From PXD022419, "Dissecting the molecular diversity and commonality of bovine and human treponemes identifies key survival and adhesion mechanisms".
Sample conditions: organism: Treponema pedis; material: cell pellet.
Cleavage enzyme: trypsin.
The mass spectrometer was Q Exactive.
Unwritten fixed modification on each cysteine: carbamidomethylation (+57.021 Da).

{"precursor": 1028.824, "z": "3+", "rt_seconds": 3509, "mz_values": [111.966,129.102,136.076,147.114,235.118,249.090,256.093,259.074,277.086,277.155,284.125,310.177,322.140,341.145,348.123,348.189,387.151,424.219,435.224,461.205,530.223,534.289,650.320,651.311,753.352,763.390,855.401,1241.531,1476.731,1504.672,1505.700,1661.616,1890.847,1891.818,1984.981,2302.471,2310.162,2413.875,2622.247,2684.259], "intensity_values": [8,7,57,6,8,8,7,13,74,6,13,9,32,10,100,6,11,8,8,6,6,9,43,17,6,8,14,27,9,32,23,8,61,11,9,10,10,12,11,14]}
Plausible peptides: {"M(ox)EALSLSAYLVPSSDPHQSEYLPENYK": "90%"}
Elemental formula: C137H206N32O47S | Intensity explained: 67% | Bonds covered: 9 of 26 | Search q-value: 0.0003 | Measured neutral mass: 3083.450 Da | Residues whose order the peaks leave open: M1-E2, S5-V11, P12-Y21, P23-E24
Annotation:
m/z 129.102: y1-H2O
m/z 136.076: Imm-Y
m/z 147.114: y1
m/z 235.118: int. PH
m/z 249.090: a2
m/z 259.074: b2-H2O
m/z 277.086: b2
m/z 277.155: int. YL
m/z 284.125: b3-CH4SO
m/z 310.177: y2
m/z 322.140: int. SAY
m/z 341.145: int. PEN
m/z 348.123: b3
m/z 387.151: int. PSSD
m/z 424.219: y3
m/z 435.224: int. LSAY
m/z 461.205: b4
m/z 530.223: b5-H2O
m/z 650.320: y5
m/z 763.390: y6
m/z 1890.847: y16